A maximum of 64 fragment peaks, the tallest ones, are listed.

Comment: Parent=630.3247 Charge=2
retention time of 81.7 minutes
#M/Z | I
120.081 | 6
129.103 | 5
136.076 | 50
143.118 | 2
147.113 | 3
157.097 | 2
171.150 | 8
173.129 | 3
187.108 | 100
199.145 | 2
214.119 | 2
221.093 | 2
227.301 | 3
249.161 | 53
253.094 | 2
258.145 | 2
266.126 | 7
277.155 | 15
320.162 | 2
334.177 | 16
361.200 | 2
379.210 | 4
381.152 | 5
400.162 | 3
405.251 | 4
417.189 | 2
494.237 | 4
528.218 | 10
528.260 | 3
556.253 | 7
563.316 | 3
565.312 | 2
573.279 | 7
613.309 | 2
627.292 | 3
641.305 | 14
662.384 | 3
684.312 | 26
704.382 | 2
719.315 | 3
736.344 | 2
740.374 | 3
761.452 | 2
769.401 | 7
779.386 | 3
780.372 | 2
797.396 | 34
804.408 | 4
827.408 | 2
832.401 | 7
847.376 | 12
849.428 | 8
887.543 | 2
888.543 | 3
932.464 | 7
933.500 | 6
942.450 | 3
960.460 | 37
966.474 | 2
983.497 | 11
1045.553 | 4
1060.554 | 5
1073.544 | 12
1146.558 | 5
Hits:
1) IYGVFDHQLPA - 99%
Formula: C60H86N14O16 | Calculated mass: 1258.6346 Da | Error: +0.2 ppm | Share of listed intensity explained: 66% | Backbone bonds with an ion: 8 of 10 | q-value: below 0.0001 | Protein: Phragmoplastin DRP1C (DRP1C, Q8LF21) | Position in protein: 361-371 | Taxon: Arabidopsis thaliana | Observed mass: 1258.635 Da | Specificity: one end was not made by the enzyme | Residues whose order the peaks leave open: F5-D6, P10-A11
Matched peaks: 120.081 (immonium F) | 129.103 (internal-GV-CO) | 136.076 (immonium Y) | 157.097 (internal-GV) | 187.108 (y2) | 221.093 (internal-YG) | 249.161 (a2) | 253.094 (internal-DH) | 266.126 (internal-HQ) | 277.155 (b2) | 320.162 (internal-YGV) | 334.177 (b3) | 379.210 (internal-HQL) | 381.152 (internal-DHQ) | 400.162 (internal-FDH) | 494.237 (internal-DHQL) | 528.218 (internal-FDHQ) | 565.312 (y5) | 804.408 (a7) | 827.408 (y7) | 832.401 (b7) | 932.464 (a8) | 942.450 (b8-H2O) | 960.460 (b8) | 966.474 (y9-NH3) | 983.497 (y9) | 1045.553 (a9) | 1073.544 (b9) | 1146.558 (y10)

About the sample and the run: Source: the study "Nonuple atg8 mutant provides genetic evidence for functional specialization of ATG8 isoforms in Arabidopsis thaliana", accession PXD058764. The sample originates from Arabidopsis thaliana. Conditions of this sample: strain: Col-0; material: seedlings, 7-day-old; extract: streptavidin pull-down of biotinylated proteins, on-bead trypsin digest. Proteins were subjected to digestion with trypsin. The instrument in this experiment was Orbitrap Exploris 480; ions were fragmented by HCD.